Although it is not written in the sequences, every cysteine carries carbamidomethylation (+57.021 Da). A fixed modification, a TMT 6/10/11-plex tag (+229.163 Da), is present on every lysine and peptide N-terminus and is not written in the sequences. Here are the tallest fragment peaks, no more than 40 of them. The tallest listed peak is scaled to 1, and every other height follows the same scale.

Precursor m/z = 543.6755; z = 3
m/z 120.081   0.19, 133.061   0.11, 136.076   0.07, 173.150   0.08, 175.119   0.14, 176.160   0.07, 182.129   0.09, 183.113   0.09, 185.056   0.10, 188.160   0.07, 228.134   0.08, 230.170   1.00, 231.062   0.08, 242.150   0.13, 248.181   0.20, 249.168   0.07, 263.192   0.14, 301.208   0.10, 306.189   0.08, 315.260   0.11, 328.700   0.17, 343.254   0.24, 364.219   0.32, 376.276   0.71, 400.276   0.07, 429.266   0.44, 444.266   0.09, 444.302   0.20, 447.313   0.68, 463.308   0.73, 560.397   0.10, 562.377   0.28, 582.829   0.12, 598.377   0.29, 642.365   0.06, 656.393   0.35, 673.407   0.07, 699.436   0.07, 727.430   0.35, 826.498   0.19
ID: AQINAVIQVSK (0.99)
Monoisotopic mass: 1628.0027 Da | Bond coverage: 8 of 10 | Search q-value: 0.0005
What each peak is: 376.276: y1; 463.308: y2; 562.377: y3; 301.208: b1; 429.266: b2; 656.393: b4; 727.430: b5; 826.498: b6; 673.407: y4-NH3; 699.436: a5; 230.170: cleaved tag

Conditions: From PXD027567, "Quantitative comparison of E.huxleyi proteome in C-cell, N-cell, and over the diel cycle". Organism(s): Emiliania huxleyi. The proteins underwent trypsin digestion. Fragment spectra were generated by HCD and measured on Q Exactive HF.